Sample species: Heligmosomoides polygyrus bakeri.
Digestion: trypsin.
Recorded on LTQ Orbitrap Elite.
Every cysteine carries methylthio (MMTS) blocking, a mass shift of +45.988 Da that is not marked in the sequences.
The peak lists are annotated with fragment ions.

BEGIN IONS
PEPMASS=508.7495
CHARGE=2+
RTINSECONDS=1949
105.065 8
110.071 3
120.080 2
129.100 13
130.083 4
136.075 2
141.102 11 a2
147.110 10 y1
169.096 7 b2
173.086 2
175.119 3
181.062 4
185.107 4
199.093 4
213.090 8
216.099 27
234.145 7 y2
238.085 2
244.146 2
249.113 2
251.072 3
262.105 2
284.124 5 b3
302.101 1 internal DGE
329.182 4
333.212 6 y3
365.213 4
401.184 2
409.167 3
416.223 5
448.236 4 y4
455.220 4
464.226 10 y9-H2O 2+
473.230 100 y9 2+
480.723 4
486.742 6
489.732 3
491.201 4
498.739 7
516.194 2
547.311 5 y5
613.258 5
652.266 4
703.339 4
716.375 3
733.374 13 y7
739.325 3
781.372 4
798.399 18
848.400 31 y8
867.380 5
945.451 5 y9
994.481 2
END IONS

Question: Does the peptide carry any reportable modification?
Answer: No, nothing to report.

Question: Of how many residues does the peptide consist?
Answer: 10 amino acid residues.

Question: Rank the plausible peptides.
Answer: APDGEVDVSK
Conf.: 99%

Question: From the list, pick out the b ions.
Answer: b2 and b3.

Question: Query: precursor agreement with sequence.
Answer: Using the theoretical m/z of 508.7484, one obtains an error of +2.2 ppm.

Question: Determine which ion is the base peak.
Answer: Ion: y9 2+. m/z: 473.230. Corresponds to the last 9 residues (PDGEVDVSK), charge 2+.

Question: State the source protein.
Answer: Rab proteins geranylgeranyltransferase component A (HPBE_LOCUS4509, A0A3P7XTD1), residues 65 to 74; it is shared, with other genes numbering 1.